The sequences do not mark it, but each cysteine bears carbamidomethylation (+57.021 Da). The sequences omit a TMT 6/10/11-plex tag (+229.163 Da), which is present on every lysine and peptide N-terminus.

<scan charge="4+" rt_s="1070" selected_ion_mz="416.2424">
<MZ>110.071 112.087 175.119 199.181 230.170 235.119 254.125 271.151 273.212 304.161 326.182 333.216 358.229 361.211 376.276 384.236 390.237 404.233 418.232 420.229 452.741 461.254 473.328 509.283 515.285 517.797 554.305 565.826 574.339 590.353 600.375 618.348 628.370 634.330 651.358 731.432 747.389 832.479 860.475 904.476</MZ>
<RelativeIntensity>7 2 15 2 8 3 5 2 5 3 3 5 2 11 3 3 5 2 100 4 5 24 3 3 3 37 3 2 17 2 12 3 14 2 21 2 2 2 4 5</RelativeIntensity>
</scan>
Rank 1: MGPLINRPHLER
Confidence: 0.99
Lower-ranked matches: none in contention
Modifications: only the fixed ones; Calculated mass: 1660.9398 Da; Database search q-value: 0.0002; From protein: 4-trimethylaminobutyraldehyde dehydrogenase (ALDH9A1, P49189); Species: Homo sapiens
Fragment annotation:
* 110.071 = imm H
* 112.087 = imm R-17
* 175.119 = y1
* 230.170 = tag ion
* 235.119 = internal-PH
* 271.151 = internal-NR
* 304.161 = y2
* 326.182 = y5^2
* 333.216 = a1
* 361.211 = b1
* 384.236 = internal-INR
* 390.237 = a2
* 404.233 = y6^2
* 418.232 = b2
* 452.741 = y7-17^2
* 461.254 = y7^2
* 509.283 = y8-17^2
* 515.285 = b3
* 517.797 = y8^2
* 554.305 = y4
* 565.826 = y9-17^2
* 574.339 = y9^2
* 600.375 = a4
* 628.370 = b4
* 634.330 = y5-17
* 651.358 = y5
* 904.476 = y7-17

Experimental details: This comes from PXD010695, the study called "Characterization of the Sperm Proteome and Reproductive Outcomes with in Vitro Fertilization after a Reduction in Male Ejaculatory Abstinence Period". Taxon: Homo sapiens. Recorded for this sample: material: sperm from semen; clinical group: normal. The protein sample was treated with trypsin for digestion. Recorded with HCD fragmentation (instrument: Orbitrap Fusion).